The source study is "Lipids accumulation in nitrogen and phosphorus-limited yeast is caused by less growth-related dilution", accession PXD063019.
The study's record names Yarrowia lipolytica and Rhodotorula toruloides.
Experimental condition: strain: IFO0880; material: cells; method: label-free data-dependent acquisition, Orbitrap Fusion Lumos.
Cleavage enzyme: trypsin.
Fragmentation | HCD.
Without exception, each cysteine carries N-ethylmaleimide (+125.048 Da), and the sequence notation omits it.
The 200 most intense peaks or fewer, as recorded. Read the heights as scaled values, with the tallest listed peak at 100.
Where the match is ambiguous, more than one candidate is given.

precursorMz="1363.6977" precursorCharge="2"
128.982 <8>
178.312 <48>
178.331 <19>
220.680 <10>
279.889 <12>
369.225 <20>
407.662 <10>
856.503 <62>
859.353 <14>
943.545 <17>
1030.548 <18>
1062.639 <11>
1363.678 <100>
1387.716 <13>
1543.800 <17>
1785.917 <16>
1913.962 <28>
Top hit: AMNGLGVAVGAGANGVDELSSPPPPVPPR - 90%
Formula: C118H192N34O38S
Calculated monoisotopic mass: 2725.3857 Da
Source protein: BY PROTMAP: gi|472588017|gb|EMS25513.1| PH domain containing protein [Rhodosporidium toruloides NP11] gi|647401479|emb|CDR47744.1| RHTO0S15e01442g1_1 [Rhodosporidium toruloides] (FGENESH: predicted gene_7.474, A0A0K3CH19)
Species: Rhodotorula toruloides
Peak labels:
856.50 y8
1913.96 y20
369.23 y3
1030.55 y10
1543.80 y15
943.55 y9
1785.92 y18
1387.72 y13